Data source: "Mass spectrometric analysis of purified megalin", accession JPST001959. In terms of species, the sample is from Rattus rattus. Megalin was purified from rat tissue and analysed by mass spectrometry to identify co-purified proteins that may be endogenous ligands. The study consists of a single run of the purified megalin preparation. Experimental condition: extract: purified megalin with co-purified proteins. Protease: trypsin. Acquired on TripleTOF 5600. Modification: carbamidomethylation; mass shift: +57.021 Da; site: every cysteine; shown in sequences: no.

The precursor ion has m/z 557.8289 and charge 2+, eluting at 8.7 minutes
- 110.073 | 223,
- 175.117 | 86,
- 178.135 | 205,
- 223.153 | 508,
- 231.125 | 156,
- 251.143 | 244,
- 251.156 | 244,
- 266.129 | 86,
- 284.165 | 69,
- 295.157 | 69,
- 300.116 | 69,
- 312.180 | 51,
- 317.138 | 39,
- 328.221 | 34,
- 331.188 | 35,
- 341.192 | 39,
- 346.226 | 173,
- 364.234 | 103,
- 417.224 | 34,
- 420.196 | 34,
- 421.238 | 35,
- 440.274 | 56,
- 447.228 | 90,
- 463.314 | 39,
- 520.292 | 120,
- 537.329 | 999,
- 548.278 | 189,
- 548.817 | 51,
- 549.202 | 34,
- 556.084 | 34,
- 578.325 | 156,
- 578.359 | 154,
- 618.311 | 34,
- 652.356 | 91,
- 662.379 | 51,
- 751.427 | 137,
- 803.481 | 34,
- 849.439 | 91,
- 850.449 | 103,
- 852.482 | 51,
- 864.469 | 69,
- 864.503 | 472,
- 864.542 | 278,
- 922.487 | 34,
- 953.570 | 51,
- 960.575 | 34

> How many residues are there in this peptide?
Residue count: 9.

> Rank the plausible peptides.
HIIVDPKHR
Chance of being right: 99%

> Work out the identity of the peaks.
y1 at 175.117 | y2 at 312.180 | y3 at 440.274 | y4 at 537.329 | y5 at 652.356 | y6 at 751.427 | y7 at 864.503 | b3 at 364.234 | b5 at 578.325 | b7 at 803.481 | y4-NH3 at 520.292 | y8-NH3 at 960.575 | b3-H2O at 346.226 | a2 at 223.153 | precursor-H2O^2 at 548.817 | imm H at 110.073

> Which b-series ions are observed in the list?
b3, b5 and b7.

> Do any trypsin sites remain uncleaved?
1, on the C-terminal side of K7.

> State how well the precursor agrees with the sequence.
Theory gives m/z 557.8276; the error is then +2.3 ppm.

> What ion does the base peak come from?
m/z 537.329 is assigned as y4, that is, the last 4 residues (PKHR), charge 1+.